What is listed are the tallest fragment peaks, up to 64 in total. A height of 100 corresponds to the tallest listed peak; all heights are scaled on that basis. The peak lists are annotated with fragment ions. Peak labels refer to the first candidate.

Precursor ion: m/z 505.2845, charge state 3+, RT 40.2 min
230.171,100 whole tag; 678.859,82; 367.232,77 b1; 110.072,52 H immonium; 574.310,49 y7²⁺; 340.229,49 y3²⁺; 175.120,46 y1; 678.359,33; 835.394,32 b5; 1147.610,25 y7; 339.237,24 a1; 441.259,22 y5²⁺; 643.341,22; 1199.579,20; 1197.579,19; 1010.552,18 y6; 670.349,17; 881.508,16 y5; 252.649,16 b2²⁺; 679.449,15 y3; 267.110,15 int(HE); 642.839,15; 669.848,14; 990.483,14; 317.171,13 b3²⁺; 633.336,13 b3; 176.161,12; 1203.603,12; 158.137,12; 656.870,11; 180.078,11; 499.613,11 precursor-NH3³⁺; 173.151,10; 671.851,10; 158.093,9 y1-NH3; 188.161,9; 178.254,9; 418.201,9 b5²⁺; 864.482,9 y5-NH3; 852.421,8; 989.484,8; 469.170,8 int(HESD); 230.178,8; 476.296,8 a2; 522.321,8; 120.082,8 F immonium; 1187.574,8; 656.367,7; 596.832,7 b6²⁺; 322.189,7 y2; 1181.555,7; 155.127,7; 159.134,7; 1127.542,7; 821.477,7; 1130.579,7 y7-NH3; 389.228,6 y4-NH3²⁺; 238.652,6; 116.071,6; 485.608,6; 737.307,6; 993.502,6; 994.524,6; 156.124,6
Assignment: [+229.1629]-HHESDK[+229.1629]FR (99%)
Modifications: a TMT 6/10/11-plex tag on the N-terminus and a TMT 6/10/11-plex tag on K6; Precursor error: +7.5 ppm; Explained intensity: 59%; Bond coverage: 6 of 7; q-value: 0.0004; Protein: 4Fe-4S ferredoxin iron-sulfur binding domain protein (Dhaf_4103, B8FTM0); Protein positions: 329-336; Protein's organism: Desulfitobacterium hafniense; Neutral mass: 1512.832 Da

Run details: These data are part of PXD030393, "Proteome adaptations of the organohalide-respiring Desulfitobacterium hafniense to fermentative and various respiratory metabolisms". Sample origin: Desulfitobacterium hafniense DCB-2. The sample: strain: DCB-2; material: cells; extract: OFF-Gel peptide fraction; fraction: 09. The peptides come from proteins digested with trypsin. These are HCD spectra acquired on Orbitrap Fusion Lumos.